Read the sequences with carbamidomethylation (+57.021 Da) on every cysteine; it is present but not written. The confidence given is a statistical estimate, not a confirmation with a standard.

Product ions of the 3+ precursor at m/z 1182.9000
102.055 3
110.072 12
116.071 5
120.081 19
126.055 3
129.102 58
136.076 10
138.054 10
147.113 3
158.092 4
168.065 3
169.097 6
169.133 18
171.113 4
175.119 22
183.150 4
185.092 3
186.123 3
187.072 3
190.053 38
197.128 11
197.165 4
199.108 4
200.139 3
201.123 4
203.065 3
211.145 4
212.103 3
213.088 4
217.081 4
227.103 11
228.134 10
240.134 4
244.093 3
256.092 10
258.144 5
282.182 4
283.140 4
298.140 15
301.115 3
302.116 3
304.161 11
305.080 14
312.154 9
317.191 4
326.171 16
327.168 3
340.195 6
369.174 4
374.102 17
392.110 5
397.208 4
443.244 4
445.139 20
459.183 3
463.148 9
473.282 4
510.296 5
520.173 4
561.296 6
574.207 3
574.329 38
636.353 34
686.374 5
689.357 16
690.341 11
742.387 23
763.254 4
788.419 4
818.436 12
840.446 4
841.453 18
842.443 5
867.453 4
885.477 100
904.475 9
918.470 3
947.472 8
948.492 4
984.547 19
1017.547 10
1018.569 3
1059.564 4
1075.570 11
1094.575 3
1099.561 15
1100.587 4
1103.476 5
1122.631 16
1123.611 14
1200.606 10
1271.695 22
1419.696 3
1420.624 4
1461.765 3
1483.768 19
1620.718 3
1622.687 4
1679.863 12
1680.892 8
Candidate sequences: {"(ac)-M(ox)DSAGQDINLNSPNKGLLSDSMTDVPVDTGVAAR": "99%"}
Error: +4.7 ppm
Share of listed intensity explained: 40%
Cleavages seen: 17 of 33
Protein's organism: Homo sapiens
Observed mass: 3545.678 Da
Peak assignments: 158.09 (y_1-NH3); 175.12 (y_1); 190.05 (b_1); 228.13 (internal GVA); 240.13 (internal TGV-H2O); 258.14 (internal TGV); 301.12 (internal GQD); 305.08 (b_2); 312.15 (internal DVP); 317.19 (y_3); 340.20 (internal PNK); 374.10 (b_3-H2O); 392.11 (b_3); 443.24 (y_9++); 445.14 (b_4-H2O); 463.15 (b_4); 473.28 (y_5); 520.17 (b_5); 574.33 (y_6); 689.36 (y_7); 763.25 (b_7); 788.42 (y_8); 867.45 (y_9-H2O); 885.48 (y_9); 984.55 (y_10); 1099.56 (y_11); 1103.48 (b_10); 1200.61 (y_12)

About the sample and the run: The origin of the sample is Homo sapiens. Recorded for this sample: material: peripheral blood mononuclear cells; treatment: inflammatory stimulation plus dexamethasone; extract: cytoplasmic proteins. For digestion, trypsin was used. Precursor fragmentation: HCD.